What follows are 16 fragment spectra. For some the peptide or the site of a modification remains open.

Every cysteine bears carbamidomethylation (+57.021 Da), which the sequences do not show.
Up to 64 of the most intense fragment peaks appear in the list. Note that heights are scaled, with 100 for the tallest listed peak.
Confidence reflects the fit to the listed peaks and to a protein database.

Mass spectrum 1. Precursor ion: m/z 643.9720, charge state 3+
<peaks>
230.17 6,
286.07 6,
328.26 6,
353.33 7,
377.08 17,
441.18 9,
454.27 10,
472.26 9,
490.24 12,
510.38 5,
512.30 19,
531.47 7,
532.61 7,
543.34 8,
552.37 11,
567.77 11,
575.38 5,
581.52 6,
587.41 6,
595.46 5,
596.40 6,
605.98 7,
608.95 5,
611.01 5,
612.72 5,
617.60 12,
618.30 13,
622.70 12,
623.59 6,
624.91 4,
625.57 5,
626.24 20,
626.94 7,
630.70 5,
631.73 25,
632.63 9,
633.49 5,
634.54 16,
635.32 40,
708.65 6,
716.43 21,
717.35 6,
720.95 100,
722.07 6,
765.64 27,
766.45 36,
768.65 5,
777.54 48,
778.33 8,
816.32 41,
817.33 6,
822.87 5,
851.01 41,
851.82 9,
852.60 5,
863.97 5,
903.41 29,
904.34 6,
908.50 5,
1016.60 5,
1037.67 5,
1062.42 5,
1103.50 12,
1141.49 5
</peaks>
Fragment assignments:
- y_9, 1062.42
- y_12^2, 720.95
- y_13^2, 777.54
- y_14^2, 851.01
- y_14^3, 567.77
- b_2, 230.17
- b_3, 377.08
- b_4, 490.24
- y_2-18, 286.07
- b_4-18, 472.26
- b_5-18, 635.32
- b_11-18^2, 631.73
Interpretation: DNFIYSKPSIDM(ox)QAER
Certainty: strong, 90%
Bonds covered: 4 of 15

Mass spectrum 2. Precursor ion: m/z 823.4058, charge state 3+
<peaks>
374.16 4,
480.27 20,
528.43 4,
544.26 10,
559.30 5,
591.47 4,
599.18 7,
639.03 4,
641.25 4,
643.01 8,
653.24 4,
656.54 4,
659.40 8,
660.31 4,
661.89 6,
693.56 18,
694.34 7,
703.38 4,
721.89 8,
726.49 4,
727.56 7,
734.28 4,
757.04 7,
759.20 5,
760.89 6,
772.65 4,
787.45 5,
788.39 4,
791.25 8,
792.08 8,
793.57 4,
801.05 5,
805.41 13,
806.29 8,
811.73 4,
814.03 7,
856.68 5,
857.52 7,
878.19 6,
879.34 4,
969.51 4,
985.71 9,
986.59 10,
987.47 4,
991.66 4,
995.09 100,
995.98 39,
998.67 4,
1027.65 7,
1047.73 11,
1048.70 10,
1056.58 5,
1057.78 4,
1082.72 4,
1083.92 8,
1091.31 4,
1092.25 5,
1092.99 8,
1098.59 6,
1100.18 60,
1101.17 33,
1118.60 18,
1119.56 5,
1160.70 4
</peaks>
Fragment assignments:
- y_3, 374.16
- y_5, 544.26
- y_6, 659.40
- y_18^2, 995.09
- y_20^2, 1100.18
- b_5, 480.27
- b_8-18, 703.38
- y_6+i, 660.31
Interpretation: GLVPLPGSNNESWCQGLDGLAQR
Certainty: strong, 90%
Bonds covered: 5 of 22

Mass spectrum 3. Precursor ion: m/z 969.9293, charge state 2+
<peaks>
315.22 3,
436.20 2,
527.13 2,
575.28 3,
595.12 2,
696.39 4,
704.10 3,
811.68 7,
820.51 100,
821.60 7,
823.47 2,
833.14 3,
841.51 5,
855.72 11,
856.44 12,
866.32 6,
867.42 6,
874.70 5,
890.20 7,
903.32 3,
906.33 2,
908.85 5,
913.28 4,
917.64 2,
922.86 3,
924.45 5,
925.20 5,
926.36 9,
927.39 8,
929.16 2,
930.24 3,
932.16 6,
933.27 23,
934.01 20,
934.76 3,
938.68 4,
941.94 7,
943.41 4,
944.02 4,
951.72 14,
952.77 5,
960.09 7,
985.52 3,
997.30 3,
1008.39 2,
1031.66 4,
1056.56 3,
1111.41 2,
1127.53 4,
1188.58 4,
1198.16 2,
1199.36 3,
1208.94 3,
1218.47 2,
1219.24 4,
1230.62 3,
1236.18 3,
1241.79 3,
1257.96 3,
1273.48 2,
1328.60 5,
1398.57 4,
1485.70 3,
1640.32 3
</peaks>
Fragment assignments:
- y_5, 575.28
- y_8, 866.32
- y_9, 997.30
- y_10, 1111.41
- y_13, 1398.57
- y_14, 1485.70
- y_16^2, 820.51
- y_17^2, 855.72
- y_3-17, 315.22
- b_5-18, 436.20
- b_10-18, 924.45
- b_12-18, 1218.47
Interpretation: EVAPGSASENMYAGNENAK
Certainty: very strong, 99%
Bonds covered: 8 of 18

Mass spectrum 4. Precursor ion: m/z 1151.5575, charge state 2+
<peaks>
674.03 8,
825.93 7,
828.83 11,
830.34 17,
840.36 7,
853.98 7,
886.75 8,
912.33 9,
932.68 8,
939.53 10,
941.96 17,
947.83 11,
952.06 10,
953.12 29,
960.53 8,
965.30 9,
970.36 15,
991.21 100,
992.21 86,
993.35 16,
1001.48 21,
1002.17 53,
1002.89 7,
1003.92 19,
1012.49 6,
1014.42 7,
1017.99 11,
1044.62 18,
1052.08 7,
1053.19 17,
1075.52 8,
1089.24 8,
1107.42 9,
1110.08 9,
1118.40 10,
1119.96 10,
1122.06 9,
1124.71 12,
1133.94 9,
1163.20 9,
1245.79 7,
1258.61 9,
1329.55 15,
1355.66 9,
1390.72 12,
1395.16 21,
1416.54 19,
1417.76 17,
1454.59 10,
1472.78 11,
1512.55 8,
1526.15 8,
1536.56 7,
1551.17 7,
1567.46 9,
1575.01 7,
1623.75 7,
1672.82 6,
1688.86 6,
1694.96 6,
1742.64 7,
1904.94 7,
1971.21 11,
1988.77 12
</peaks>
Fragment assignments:
- y_9, 830.34
- y_13, 1258.61
- y_14, 1329.55
- y_15, 1416.54
- y_19, 1904.94
- y_19^2, 953.12
- b_10, 1044.62
- b_14, 1472.78
- b_14-18, 1454.59
Interpretation: LGINPIM(ox)MSAGELESGNAGEPAK
Certainty: weak, 45%
Could also be: LGINPIMM(ox)SAGELESGNAGEPAK (weak, 45%)

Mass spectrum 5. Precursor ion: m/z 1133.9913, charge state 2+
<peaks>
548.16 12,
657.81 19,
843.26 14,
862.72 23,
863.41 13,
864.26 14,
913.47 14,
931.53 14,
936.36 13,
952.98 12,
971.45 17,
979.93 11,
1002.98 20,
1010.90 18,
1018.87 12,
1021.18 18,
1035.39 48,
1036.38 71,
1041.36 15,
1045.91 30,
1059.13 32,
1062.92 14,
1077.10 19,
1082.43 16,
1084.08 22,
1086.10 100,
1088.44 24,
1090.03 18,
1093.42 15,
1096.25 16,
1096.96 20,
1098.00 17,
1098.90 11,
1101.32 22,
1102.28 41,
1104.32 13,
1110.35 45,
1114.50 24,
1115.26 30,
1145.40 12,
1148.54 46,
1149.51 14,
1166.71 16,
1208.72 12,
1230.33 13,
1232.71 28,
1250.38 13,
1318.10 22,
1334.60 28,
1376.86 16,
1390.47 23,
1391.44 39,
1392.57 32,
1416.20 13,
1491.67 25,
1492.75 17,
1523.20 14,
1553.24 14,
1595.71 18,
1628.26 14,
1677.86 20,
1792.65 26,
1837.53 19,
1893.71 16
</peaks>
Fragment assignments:
- y_8, 863.41
- y_10, 1035.39
- y_11, 1148.54
- y_14, 1390.47
- y_15, 1491.67
- y_16, 1677.86
- y_17, 1792.65
- b_11, 1232.71
- y_11+i, 1149.51
- y_15+i, 1492.75
Interpretation: VEM(ox)VDWTGGQIGDNDSADDVK
Certainty: strong, 90%
Bonds covered: 7 of 20

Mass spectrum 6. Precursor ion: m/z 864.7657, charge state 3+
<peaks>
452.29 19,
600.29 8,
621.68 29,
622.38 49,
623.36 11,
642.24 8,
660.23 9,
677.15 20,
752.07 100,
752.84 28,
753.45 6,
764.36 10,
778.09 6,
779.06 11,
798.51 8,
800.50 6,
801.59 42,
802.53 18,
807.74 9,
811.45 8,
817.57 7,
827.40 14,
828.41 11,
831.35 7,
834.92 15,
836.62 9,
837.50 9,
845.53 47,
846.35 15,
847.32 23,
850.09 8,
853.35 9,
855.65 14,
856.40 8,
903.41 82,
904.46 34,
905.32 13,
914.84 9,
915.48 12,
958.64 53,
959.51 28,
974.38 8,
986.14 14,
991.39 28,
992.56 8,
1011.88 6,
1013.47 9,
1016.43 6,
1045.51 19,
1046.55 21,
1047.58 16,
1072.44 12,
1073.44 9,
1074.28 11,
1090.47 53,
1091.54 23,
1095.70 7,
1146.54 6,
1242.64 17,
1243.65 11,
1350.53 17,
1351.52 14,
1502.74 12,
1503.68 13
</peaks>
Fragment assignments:
- y_5, 622.38
- y_8, 903.41
- y_8^2, 452.29
- y_9, 1016.43
- y_11, 1242.64
- y_13, 1502.74
- y_13^2, 752.07
- y_14^2, 801.59
- y_16^2, 915.48
- y_17^2, 958.64
- b_7, 677.15
- b_8, 764.36
- b_10, 991.39
- b_11, 1090.47
- b_13, 1350.53
- b_16^2, 845.53
- b_19^2, 986.14
- b_7-17, 660.23
- b_10-17, 974.38
- b_11-18, 1072.44
- y_5+i, 623.36
- y_8+i, 904.46
- b_10+i, 992.56
- y_11+i, 1243.65
- b_13+i, 1351.52
- y_13+i, 1503.68
Interpretation: SSSSDNVSVQVPYPELPALPNTYK
Certainty: strong, 90%
Bonds covered: 8 of 23

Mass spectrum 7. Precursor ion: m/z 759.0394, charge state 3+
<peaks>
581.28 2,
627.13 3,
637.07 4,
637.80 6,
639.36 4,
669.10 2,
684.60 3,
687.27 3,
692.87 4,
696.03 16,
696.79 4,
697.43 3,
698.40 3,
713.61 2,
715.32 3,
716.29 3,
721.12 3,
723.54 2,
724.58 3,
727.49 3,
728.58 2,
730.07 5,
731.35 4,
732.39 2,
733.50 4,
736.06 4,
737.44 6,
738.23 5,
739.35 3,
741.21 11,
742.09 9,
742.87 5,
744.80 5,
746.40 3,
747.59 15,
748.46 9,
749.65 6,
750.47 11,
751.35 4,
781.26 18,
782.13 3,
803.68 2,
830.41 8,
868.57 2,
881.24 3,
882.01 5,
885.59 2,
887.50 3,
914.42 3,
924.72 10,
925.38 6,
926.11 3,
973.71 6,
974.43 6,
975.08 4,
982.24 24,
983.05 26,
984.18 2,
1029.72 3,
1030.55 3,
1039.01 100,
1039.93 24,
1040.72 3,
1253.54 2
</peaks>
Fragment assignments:
- y_11, 1253.54
- y_12^2, 696.03
- y_17^2, 924.72
- y_18^2, 982.24
- b_7, 715.32
- b_9, 885.59
- y_14^2 or y_6-17, 781.26
Interpretation: AQLDSTVGIHPSAAEEFVTM(ox)R
Certainty: very strong, 99%
Bonds covered: 5 of 20

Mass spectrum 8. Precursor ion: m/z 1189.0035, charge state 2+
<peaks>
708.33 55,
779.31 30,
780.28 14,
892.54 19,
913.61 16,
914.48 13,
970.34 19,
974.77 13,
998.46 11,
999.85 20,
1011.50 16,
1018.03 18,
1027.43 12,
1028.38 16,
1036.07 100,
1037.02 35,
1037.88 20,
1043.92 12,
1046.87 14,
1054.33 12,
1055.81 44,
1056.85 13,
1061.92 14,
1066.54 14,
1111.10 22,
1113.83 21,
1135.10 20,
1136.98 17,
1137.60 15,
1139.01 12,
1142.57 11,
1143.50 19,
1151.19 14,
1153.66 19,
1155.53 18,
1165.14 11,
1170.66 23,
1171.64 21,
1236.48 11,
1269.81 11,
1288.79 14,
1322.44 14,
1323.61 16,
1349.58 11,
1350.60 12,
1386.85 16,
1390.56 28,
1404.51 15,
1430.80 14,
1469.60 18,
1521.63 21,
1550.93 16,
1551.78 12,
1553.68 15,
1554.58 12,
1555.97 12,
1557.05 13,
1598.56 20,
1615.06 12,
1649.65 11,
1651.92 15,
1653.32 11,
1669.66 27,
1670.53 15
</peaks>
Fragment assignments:
- y_6, 708.33
- y_7, 779.31
- y_8, 892.54
- y_12, 1390.56
- y_13, 1521.63
- y_14, 1649.65
- b_11, 1322.44
- b_13, 1598.56
- b_14, 1669.66
- b_8-17, 970.34
- b_9-17, 1027.43
- y_7+i, 780.28
- b_14+i, 1670.53
Interpretation: FFGM(ox)DNQMGDYYIAPAFMDK
Certainty: strong, 85%
Could also be: something else (very weak, 15%)
Bonds covered: 7 of 19

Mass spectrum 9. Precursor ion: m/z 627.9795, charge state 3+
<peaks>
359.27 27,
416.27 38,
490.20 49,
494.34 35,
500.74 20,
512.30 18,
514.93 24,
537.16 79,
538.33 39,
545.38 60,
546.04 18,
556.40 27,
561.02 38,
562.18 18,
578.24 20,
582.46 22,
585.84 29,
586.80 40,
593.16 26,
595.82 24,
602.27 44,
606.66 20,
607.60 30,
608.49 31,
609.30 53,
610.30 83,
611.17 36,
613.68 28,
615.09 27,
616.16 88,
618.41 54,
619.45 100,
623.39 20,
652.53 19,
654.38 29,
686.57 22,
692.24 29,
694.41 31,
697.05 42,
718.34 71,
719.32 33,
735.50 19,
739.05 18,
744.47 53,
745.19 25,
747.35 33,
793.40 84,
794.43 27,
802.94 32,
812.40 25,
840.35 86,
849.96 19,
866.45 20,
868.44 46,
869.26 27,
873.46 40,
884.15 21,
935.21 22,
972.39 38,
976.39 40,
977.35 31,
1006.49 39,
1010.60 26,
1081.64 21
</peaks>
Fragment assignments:
- y_4, 490.20
- y_5, 561.02
- y_6, 692.24
- y_7, 793.40
- b_9, 976.39
- b_10^2, 545.38
- b_11^2, 595.82
- b_13^2, 697.05
- b_14^2, 747.35
- b_16^2, 868.44
- y_5+i, 562.18
- y_7+i, 794.43
- b_9+i, 977.35
Interpretation: NATNVEEAFLTMATEIK
Certainty: strong, 90%
Bonds covered: 7 of 16

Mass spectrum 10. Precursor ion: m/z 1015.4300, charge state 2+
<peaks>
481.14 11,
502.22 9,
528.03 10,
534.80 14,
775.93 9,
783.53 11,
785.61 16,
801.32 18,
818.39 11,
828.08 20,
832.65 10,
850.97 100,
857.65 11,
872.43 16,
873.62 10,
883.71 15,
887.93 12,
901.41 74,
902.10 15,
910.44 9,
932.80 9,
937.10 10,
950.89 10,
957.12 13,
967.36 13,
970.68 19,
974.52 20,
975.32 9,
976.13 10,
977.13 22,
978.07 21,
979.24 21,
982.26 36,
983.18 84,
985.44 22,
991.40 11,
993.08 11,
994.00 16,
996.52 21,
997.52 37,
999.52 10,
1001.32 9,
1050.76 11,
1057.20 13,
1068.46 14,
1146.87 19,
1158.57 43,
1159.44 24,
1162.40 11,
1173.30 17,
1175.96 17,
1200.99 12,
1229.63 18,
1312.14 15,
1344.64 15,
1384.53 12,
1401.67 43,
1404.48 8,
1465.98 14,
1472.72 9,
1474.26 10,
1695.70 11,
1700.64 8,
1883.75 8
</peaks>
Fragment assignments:
- y_7, 783.53
- y_10, 1158.57
- y_11, 1229.63
- y_12, 1344.64
- y_13, 1401.67
- y_16, 1700.64
- y_16^2, 850.97
- y_17^2, 901.41
- b_8, 801.32
- b_9, 872.43
- b_18, 1883.75
- b_9+i, 873.62
- y_10+i, 1159.44
Interpretation: LDTPSDGDAPFMM(ox)EGMTAK
Certainty: weak, 50%
Could also be: LDTPSDGDAPFM(ox)MEGMTAK (very weak, 30%); LDTPSDGDAPFMMEGM(ox)TAK (very weak, 10%)

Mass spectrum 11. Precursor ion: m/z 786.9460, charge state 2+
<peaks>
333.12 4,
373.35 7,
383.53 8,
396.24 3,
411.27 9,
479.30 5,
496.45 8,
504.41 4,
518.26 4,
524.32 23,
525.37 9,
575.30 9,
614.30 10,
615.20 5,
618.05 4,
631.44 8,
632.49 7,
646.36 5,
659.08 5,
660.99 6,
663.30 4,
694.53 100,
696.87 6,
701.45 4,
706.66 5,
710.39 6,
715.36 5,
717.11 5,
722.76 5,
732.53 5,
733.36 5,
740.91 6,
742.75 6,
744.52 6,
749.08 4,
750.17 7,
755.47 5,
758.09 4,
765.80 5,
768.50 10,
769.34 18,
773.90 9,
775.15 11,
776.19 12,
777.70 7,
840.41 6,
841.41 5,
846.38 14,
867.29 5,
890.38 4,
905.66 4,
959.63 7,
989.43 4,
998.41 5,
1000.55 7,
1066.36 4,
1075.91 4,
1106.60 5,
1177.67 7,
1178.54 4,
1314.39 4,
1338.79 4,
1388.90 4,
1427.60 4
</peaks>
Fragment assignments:
- y_3, 373.35
- y_4, 504.41
- y_5, 575.30
- y_6, 646.36
- y_7, 733.36
- y_8, 846.38
- y_9, 959.63
- y_10, 1106.60
- y_11, 1177.67
- y_13^2, 694.53
- b_4, 396.24
- b_6, 614.30
- b_8, 840.41
- b_10, 998.41
- y_7-18, 715.36
- b_7-17, 710.39
- b_6+i, 615.20
- y_11+i, 1178.54
Interpretation: ANPLAM(ox)ILSAAMLLK
Certainty: very strong, 99%
Bonds covered: 10 of 14

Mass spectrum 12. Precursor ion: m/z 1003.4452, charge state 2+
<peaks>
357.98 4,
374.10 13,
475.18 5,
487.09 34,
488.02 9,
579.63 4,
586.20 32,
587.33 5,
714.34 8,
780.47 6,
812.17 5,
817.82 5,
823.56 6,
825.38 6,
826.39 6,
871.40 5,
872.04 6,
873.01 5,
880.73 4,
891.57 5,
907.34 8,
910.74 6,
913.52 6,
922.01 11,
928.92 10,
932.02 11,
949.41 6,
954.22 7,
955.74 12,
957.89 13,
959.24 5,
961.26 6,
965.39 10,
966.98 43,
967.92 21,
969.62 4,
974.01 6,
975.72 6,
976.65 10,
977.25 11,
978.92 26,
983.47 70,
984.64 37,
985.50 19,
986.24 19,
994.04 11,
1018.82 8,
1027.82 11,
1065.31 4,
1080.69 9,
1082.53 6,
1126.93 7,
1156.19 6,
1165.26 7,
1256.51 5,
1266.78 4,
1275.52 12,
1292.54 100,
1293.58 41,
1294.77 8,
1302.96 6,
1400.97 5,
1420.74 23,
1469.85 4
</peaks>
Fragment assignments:
- y_9, 983.47
- y_10, 1082.53
- y_12, 1292.54
- y_13, 1420.74
- b_3, 357.98
- b_4, 487.09
- b_5, 586.20
- b_6, 714.34
- y_9-18, 965.39
- y_10-17, 1065.31
- y_12-17, 1275.52
- b_8-17, 907.34
- b_4+i, 488.02
- b_5+i, 587.33
- y_9+i, 984.64
- y_12+i, 1293.58
Interpretation: (ac)-ADEEVQPLVCDNGSGM(ox)VK
Certainty: strong, 90%
Bonds covered: 6 of 17

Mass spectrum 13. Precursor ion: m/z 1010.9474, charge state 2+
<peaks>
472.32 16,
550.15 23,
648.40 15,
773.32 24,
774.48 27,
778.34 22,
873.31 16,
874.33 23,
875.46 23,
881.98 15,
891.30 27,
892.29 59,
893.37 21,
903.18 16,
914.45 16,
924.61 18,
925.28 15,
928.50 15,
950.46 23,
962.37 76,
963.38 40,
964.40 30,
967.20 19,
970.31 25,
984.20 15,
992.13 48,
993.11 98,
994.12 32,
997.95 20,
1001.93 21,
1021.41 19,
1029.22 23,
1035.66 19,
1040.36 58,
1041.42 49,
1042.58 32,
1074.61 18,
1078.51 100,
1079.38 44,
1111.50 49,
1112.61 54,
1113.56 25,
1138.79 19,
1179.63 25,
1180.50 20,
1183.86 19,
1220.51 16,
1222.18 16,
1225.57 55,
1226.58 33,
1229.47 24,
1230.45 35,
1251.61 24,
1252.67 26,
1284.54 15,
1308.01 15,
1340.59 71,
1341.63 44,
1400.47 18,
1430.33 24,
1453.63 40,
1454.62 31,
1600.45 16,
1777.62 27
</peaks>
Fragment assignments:
- y_6, 648.40
- y_8, 892.29
- y_9, 1021.41
- y_10, 1078.51
- y_11, 1225.57
- y_12, 1340.59
- y_13, 1453.63
- b_16, 1777.62
- b_5-18, 550.15
- b_7-18, 778.34
- b_8-18, 925.28
- b_10-18, 1111.50
- y_15^2 or y_8-18, 874.33
- parent-18^2, 1001.93
- y_8+i, 893.37
- y_10+i, 1079.38
- y_11+i, 1226.58
- y_12+i, 1341.63
- y_13+i, 1454.62
Interpretation: ESGFM(ox)LDFGEDESGLFPK
Certainty: very strong, 99%
Bonds covered: 8 of 17

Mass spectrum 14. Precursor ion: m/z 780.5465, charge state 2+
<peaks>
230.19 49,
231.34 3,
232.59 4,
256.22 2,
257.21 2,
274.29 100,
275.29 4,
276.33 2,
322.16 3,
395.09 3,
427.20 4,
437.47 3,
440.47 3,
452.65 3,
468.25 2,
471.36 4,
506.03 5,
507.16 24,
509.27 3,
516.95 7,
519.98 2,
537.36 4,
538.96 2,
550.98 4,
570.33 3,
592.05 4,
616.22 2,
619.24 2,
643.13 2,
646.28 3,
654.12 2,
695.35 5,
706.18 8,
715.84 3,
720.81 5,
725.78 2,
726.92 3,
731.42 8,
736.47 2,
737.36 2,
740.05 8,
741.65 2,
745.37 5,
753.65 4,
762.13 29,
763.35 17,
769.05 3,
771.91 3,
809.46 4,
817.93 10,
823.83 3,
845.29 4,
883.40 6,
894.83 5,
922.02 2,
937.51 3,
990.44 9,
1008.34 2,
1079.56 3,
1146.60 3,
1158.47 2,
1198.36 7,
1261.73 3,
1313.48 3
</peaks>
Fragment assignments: no ion series assigned
Interpretation: none found

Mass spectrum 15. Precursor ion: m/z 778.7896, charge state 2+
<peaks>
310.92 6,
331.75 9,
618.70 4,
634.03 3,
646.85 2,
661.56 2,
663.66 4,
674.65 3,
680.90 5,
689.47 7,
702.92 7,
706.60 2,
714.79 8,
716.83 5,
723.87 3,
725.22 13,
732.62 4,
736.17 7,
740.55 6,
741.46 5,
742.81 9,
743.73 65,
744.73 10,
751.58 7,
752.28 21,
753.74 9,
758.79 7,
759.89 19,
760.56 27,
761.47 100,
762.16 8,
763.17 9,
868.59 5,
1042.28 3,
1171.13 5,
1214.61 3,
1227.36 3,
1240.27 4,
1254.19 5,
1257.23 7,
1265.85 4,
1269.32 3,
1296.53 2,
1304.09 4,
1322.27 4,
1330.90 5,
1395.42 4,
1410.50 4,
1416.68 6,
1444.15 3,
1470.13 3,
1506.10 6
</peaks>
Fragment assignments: no ion series assigned
Interpretation: unidentified

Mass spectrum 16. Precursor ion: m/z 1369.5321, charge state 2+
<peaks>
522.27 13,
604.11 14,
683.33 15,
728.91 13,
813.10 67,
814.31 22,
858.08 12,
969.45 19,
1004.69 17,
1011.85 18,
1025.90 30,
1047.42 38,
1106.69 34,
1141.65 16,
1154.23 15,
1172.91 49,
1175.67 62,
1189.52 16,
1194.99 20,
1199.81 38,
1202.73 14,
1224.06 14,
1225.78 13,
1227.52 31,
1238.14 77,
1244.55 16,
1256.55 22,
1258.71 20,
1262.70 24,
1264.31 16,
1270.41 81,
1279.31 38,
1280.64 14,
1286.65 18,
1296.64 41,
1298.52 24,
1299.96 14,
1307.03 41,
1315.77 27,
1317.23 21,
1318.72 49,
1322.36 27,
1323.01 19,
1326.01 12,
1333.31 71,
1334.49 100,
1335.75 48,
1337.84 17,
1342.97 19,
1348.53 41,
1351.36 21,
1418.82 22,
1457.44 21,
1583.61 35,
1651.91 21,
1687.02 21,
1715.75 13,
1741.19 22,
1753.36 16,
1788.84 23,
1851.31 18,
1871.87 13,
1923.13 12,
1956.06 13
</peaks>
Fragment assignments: no ion series assigned
Interpretation: unassigned

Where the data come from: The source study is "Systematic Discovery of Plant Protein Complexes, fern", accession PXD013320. Taxon: Ceratopteris richardii. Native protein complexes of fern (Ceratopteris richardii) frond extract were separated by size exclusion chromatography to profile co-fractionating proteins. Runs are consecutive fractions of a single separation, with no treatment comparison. Digestion enzyme: trypsin. Mass spectrometer: Orbitrap Fusion. Fragment tolerance: 0.5 m/z.